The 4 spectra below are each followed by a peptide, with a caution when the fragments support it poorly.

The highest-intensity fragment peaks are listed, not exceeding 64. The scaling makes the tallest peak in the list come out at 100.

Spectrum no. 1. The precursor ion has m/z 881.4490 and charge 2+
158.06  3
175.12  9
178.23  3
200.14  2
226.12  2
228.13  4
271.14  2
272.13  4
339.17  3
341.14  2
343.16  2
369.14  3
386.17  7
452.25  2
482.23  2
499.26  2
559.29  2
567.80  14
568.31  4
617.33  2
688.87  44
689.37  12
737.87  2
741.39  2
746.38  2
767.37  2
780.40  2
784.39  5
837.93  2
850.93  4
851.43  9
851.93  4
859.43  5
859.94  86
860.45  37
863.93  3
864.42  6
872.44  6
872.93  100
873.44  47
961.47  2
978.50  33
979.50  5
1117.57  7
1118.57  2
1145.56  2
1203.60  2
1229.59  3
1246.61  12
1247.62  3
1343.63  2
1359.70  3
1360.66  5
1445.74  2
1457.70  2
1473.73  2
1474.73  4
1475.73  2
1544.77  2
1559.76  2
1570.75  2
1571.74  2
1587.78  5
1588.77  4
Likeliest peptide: LTNAQRS[Phospho]GLNQIPNR
Confidence: toss-up
Could also be: LT[Phospho]NAQRSGLNQIPNR - toss-up
The doubt is over which residue is modified.
Neutral mass: 1760.883 Da
Peak labels for the first candidate: 158.06 -> y1-NH3, 175.12 -> y1, 271.14 -> y2-H2O, 272.13 -> y2-NH3, 369.14 -> y3-NH3, 386.17 -> y3, 482.23 -> y4-NH3, 499.26 -> y4, 688.87 -> b12++ or b13-H3PO4++, 741.39 -> y6, 851.43 -> b7, 872.93 -> p-H2O++, 1117.57 -> b10-H2O, 1246.61 -> b11-NH3, 1247.62 -> b11-NH3 isotope, 1359.70 -> b12-NH3, 1445.74 -> a13, 1473.73 -> b13, 1570.75 -> b14-NH3, 1571.74 -> b14-NH3 isotope, 1587.78 -> b14, 1588.77 -> b14 isotope

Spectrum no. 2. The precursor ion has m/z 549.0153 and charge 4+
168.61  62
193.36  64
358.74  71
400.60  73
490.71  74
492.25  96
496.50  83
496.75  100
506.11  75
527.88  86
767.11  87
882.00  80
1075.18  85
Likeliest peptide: no confident match
Neutral mass: 2192.032 Da

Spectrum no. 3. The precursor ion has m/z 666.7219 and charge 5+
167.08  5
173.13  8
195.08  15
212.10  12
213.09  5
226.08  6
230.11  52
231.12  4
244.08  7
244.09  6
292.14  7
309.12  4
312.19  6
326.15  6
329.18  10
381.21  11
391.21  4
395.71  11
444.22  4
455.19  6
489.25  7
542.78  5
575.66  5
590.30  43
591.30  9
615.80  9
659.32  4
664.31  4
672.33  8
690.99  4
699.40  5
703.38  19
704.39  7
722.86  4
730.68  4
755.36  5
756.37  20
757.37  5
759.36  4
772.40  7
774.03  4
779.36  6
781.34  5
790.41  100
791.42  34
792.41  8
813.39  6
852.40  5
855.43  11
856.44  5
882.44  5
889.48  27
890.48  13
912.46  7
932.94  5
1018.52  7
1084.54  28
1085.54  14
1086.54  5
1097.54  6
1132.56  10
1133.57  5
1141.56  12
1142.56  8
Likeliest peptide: no peptide assigned
Neutral mass: 3328.573 Da

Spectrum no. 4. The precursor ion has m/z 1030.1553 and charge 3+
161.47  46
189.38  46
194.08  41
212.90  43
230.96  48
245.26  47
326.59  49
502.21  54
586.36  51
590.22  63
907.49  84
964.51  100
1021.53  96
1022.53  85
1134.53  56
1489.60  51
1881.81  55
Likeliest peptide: no reliable match
Neutral mass: 3087.444 Da

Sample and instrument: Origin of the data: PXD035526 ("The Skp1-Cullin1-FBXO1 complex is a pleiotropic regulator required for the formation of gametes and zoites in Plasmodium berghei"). Species of origin: Plasmodium berghei anka. Expect fragment mass errors of up to 0.5 m/z.